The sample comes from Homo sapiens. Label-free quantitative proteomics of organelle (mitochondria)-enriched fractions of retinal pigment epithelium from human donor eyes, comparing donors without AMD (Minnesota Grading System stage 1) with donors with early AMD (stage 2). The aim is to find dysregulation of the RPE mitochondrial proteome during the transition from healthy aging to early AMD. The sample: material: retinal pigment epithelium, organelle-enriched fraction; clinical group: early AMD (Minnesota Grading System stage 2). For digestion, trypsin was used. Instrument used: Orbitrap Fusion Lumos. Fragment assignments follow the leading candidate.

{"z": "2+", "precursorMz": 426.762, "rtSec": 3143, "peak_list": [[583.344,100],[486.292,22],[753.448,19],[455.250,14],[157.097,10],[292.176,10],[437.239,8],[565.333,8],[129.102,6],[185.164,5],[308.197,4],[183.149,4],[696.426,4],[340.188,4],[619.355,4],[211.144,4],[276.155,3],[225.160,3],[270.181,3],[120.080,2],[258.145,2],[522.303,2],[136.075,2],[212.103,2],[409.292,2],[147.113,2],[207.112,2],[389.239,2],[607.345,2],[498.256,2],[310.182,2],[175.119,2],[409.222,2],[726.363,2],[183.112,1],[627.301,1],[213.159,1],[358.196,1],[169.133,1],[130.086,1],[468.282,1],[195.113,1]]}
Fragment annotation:
147.11: y1
276.16: y2
389.24: y3
486.29: y4
583.34: y5
292.18: y5^2
696.43: y6
753.45: y7
157.10: b2
270.18: b3
130.09: y1-NH3
258.15: y2-H2O
468.28: y4-H2O
565.33: y5-H2O
129.10: a2
183.15: internal LP-CO
195.11: internal PP
211.14: internal LP
308.20: internal LPP
340.19: internal PLE
437.24: internal PPLE
Interpretation: VGLPPLEK
Estimated probability: 99%
Mods: none | Monoisotopic mass: 851.5117 Da | Matched intensity: 80% | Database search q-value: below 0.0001 | Species: Homo sapiens | Precursor neutral mass: 851.509 Da